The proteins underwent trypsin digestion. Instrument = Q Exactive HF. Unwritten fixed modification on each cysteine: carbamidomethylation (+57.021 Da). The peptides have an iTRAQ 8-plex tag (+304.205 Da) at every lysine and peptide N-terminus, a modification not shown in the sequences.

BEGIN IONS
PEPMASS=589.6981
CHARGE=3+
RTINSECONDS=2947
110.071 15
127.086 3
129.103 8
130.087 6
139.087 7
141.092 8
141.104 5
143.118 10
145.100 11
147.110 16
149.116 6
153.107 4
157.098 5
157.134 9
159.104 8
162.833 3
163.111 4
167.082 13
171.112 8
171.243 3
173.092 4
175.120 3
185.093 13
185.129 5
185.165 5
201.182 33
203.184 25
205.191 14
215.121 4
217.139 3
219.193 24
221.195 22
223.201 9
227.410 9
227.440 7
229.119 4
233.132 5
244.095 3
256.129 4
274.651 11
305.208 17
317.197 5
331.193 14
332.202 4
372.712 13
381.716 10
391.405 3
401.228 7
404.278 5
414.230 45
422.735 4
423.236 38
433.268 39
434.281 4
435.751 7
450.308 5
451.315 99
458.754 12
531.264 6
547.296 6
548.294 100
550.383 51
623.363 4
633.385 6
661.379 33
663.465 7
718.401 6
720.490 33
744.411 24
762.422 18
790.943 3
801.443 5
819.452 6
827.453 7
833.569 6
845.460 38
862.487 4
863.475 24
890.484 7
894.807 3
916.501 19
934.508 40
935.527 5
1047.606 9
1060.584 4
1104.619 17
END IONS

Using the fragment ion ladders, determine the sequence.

Converting the precursor at m/z 589.6981 (3+) to neutral mass gives 1766.072 Da.

y series from the C-terminal end, starting value H2O + H+ (19.018):
y1 451.315: +432.297 = K(+304.21)
y2 550.383: +99.068 = V
y3 663.465: +113.082 = L/I
y4 720.490: +57.025 = G
y5 833.569: +113.079 = L/I
Step from the last y ion to MH+: 933.51 = residues left unassigned

b ladder, read from the N-terminal end, beginning with a proton (1.007):
b1 433.268: +432.261 = Q with the terminal +304.21
b2 548.294: +115.026 = D
b3 661.379: +113.085 = L/I
b4 762.422: +101.043 = T
b5 863.475: +101.053 = T
b6 934.508: +71.033 = A
b8 1104.619: +170.111 = a gap that may be A + V, or G + L/I (this step gives no order)
Remainder from the last b ion to MH+ minus water: 644.45 = residues left unassigned

The match is QDLTTALGLVK (calculated mass 1766.076 Da). Telling L from I takes more than these masses.

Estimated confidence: 99%
Peak annotations: int LG-CO at 143.12 | int AL-CO at 157.13 | int LG at 171.11 | int TA at 173.09 | int AL at 185.13 | int DL at 229.12 | whole tag at 305.21 | b1 at 433.27 | y1 at 451.32 | b2-NH3 at 531.26 | b2 at 548.29 | y2 at 550.38 | a3 at 633.39 | b3 at 661.38 | y3 at 663.47 | y4 at 720.49 | b4-H2O at 744.41 | b4 at 762.42 | y5 at 833.57 | b5-H2O at 845.46 | b5 at 863.48 | b6-H2O at 916.50 | b6 at 934.51 | b8 at 1104.62